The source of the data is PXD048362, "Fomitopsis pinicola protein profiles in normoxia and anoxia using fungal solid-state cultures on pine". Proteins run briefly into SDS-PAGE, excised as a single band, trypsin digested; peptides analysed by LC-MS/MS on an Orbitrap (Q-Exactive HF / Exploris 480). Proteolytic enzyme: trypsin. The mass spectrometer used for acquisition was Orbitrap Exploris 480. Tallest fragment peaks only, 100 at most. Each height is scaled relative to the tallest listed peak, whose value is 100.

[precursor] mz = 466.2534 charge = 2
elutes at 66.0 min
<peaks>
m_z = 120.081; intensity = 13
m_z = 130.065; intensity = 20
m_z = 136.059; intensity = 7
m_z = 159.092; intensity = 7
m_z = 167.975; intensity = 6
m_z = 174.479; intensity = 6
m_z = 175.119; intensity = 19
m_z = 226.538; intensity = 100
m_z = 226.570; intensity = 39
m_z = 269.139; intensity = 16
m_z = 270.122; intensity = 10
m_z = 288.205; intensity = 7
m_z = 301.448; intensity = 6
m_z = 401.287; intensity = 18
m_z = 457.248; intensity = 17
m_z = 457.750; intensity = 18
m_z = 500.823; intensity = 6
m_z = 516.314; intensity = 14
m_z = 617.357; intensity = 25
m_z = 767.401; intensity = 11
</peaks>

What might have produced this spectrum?
QWTDLLR
Confidence in the match: very high
Other possibilities: n/a

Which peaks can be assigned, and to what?
y5+ = 617.357, y1+ = 175.119, p-H2O++ isotope = 457.750, y3+ = 401.287, p-H2O++ = 457.248, y4+ = 516.314, immonium W = 159.092, y2+ = 288.205

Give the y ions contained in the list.
y1, y2, y3, y4 and y5.